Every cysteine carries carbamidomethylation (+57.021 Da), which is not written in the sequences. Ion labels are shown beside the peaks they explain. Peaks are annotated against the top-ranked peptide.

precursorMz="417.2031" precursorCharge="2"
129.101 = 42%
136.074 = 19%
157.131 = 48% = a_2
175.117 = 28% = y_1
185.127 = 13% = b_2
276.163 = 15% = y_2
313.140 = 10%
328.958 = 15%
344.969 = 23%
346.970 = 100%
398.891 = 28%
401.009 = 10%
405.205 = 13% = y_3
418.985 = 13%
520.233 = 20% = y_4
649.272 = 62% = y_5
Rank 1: ALEDETR
ID confidence: secure, 99%
Other candidates: n/a
Modified residues: none | Chemical formula: C33H56N10O15 | Monoisotopic mass: 832.3927 Da | Matched intensity: 43% | Cleavages seen: 5 of 6 | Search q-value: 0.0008 | Neutral mass: 832.392 Da | Stretches of unproven order: A1-L2

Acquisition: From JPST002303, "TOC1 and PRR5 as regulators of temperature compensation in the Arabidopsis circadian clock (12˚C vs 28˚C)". The biological material was derived from Arabidopsis thaliana. Cleaved with trypsin. Peptides were fragmented with HCD and the spectra were recorded on Orbitrap Exploris 480.